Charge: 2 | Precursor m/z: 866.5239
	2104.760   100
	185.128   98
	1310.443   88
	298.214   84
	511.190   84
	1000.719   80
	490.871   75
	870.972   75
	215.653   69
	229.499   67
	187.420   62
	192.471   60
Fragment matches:
185.128,b(2)
298.214,b(3)
Top candidate: ALLKFIEAISEKTLR (confidence 60%)

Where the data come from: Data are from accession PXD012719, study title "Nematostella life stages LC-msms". Biological source: Nematostella vectensis. Proteins were digested with trypsin. Measured on Q Exactive. Multiply charged fragments may be listed at their singly charged m/z, since the data were charge-deconvoluted.